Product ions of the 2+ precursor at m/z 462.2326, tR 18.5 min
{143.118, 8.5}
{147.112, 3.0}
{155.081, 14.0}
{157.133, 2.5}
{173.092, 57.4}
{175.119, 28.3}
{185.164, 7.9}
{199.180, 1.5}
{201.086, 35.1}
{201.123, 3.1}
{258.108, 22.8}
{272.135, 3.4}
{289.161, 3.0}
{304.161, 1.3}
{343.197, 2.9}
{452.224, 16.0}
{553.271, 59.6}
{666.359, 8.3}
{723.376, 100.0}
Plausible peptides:
- AEGLTYNR, 0.99
Elemental formula: C39H62N12O14
Matched intensity: 88%
Cleavages seen: 6 of 7
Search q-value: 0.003
Measured neutral mass: 922.451 Da
Interpreted peaks: 175.119 y1 +R | 289.161 y2 +N | 452.224 y3 +Y | 553.271 y4 +T | 666.359 y5 +L | 723.376 y6 +G | 201.086 b2 +AE | 258.108 b3 +G | 272.135 y2-17 | 173.092 a2

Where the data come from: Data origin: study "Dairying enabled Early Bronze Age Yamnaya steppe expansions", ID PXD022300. Recorded for this sample: organism: Homo sapiens; material: dental calculus (ancient). Protease for the digest: trypsin. What were the spectra measured on? Q Exactive HF.